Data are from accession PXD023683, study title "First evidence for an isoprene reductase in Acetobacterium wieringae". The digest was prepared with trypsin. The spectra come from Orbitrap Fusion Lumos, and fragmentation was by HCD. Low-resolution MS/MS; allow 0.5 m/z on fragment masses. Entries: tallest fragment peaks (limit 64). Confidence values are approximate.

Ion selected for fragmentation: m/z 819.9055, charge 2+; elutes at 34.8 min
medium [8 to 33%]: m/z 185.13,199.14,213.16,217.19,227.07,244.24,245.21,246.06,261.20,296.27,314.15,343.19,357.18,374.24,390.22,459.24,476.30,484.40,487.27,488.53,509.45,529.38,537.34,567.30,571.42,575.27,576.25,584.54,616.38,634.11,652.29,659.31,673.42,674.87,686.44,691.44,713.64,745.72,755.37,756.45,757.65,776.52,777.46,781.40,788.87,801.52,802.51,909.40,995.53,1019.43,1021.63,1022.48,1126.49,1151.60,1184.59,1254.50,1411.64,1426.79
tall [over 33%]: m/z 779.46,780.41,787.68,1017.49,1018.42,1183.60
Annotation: 261.20 = y2; 390.22 = y3; 537.34 = y4; 652.29 = y5; 995.53 = y8; 1126.49 = y9; 1183.60 = y10; 1254.50 = y11; 1426.79 = y13; 213.16 = b2; 314.15 = b3; 296.27 = b3-H2O; 185.13 = a2; 357.18 = a4; 616.38 = a7; 1184.59 = y10 13C
Peptide call: LVTAAGMTEIDFENK (confidence 99%)
Modified residues: none
Precursor error: -0.4 ppm
Cleavages seen: 10 of 14
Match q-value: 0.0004
Precursor neutral mass: 1637.796 Da
Residues whose order the peaks leave open: L1-V2, T8-I10, N14-K15